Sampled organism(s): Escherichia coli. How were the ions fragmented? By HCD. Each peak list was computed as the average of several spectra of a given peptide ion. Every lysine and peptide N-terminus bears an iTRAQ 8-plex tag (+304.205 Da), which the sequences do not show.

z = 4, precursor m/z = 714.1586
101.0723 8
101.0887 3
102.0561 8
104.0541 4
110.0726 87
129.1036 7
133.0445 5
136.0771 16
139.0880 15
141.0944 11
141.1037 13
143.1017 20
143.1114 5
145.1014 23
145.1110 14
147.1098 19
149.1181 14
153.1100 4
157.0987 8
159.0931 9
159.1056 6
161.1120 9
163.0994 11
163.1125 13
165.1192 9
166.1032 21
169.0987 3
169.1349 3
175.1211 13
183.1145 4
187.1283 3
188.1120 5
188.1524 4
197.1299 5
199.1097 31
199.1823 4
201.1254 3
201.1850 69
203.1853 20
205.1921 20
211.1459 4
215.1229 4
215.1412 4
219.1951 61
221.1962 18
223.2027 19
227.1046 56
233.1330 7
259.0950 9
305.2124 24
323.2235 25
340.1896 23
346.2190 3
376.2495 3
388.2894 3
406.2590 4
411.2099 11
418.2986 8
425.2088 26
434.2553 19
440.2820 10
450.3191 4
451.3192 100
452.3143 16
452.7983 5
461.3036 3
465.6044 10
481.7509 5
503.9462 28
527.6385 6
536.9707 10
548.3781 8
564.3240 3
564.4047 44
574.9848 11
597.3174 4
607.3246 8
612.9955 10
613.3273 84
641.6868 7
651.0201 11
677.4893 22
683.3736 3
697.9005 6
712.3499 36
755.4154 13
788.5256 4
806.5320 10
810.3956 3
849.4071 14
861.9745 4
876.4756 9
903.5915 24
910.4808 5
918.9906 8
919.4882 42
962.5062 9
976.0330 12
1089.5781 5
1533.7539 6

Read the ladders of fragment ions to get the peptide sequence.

From precursor m/z 714.1586 and charge 4+, the neutral mass comes to 2852.605 Da.

The y ladder begins at 19.018 (water plus a proton) and is read from the C-terminus:
y1 451.3192: +432.3014 = K(+304.21)
y2 564.4047: +113.0855 = L/I
y3 677.4893: +113.0846 = L/I
y4 806.5320: +129.0427 = E
y5 903.5915: +97.0595 = P
How far from the last y ion to MH+? 1950.02 = a gap, left open

b ladder, read from the N-terminal end, beginning with a proton (1.007):
b1 434.2553: +433.2480 = E with the terminal +304.21
b2 597.3174: +163.0621 = Y
b3 712.3499: +115.0325 = D
b4 849.4071: +137.0572 = H
b5 962.5062: +113.0991 = L/I

From b 962.5062, y 903.5915 and the neutral mass: 988.52 = a gap, left open

Sequence with mass gaps: EYDHL<988.52>PELLK. Mass does not tell L from I, so L stands for either.

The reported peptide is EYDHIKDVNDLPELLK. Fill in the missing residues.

Gap 988.52 -> K(itraq8)DVNDL (988.550)
Whole peptide: calculated 2852.605 Da, measured 2852.605.

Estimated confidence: confident
What each peak is:
m/z 451.32: y1
m/z 564.40: y2
m/z 677.49: y3
m/z 806.53: y4
m/z 903.59: y5
m/z 434.26: b1
m/z 597.32: b2
m/z 712.35: b3
m/z 849.41: b4
m/z 425.21: b4 2+
m/z 962.51: b5
m/z 481.75: b5 2+
m/z 697.90: b6 2+
m/z 465.60: b6 3+
m/z 755.42: b7 2+
m/z 503.95: b7 3+
m/z 536.97: b8 3+
m/z 861.97: b9 2+
m/z 574.98: b9 3+
m/z 919.49: b10 2+
m/z 613.33: b10 3+
m/z 976.03: b11 2+
m/z 651.02: b11 3+
m/z 683.37: b12 3+
m/z 788.53: y4-H2O
m/z 910.48: b10-H2O 2+
m/z 406.26: a1
m/z 199.11: internal PE-CO
m/z 211.15: internal LP
m/z 227.10: internal PE
m/z 340.19: internal LPE
m/z 102.06: E immonium
m/z 110.07: H immonium
m/z 136.08: Y immonium
m/z 305.21: tag ion